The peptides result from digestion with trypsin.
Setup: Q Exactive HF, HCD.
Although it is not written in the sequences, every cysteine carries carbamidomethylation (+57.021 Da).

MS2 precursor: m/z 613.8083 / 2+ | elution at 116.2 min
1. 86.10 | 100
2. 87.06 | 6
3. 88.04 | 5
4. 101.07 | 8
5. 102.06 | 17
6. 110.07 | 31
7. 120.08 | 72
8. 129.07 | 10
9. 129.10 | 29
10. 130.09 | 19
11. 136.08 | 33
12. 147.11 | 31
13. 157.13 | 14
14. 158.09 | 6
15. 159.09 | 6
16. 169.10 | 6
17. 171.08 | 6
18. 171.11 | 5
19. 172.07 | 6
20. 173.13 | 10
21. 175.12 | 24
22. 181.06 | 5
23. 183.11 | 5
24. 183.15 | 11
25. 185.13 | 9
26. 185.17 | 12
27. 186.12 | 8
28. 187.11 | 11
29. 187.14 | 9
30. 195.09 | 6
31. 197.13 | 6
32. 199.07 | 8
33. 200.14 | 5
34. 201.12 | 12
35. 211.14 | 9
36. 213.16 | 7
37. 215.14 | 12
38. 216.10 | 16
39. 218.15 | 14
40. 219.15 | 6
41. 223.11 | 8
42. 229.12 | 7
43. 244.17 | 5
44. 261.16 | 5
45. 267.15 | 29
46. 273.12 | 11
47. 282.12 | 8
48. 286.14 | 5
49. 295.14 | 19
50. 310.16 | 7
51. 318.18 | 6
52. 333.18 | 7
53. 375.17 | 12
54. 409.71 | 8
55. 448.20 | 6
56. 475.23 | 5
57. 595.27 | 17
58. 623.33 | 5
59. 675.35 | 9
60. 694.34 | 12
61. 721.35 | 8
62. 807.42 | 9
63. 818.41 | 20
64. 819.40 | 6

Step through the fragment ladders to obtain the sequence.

Since the precursor at m/z 613.8083 has charge 2+, its neutral mass is 1225.602 Da.

From a start of water plus a proton (19.018), the y ions read from the C-terminal end:
y1 147.11: +128.09 = K
y2 218.15: +71.04 = A
y3 333.18: +115.03 = D
y4 448.20: +115.02 = D
y5 595.27: +147.07 = F
y6 694.34: +99.07 = V
y7 807.42: +113.08 = L/I
Last y -> MH+ (whole peptide): 419.19 = a gap (residues unknown)

b ions read from the N-terminal end; the starting point is a proton (1.007):
b2 216.10: +215.09 = perhaps N + T, or Q + S (order unknown)
b3 273.12: +57.02 = G

The complement of y 807.42 lies 147.08 from b 273.12: F

These singly charged ions give only part of the sequence: [215.09 Da]GFLVFDDAK. Mass does not tell L from I, so L stands for either.

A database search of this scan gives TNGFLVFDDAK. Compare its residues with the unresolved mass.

- TN: calculated 215.091, observed 215.09
Calculated mass 1225.598 Da; observed 1225.602 Da.

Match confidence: high, 99%
Peaks accounted for: 147.11: y1 +K; 218.15: y2 +A; 333.18: y3 +D; 448.20: y4 +D; 595.27: y5 +F; 694.34: y6 +V; 807.42: y7 +L; 216.10: b2 +TN; 273.12: b3 +G; 129.10: y1-H2O; 130.09: y1-NH3; 200.14: y2-H2O; 201.12: y2-NH3; 199.07: b2-NH3; 318.18: GFL internal; 86.10: immonium L/I; 87.06: immonium N; 88.04: immonium D; 120.08: immonium F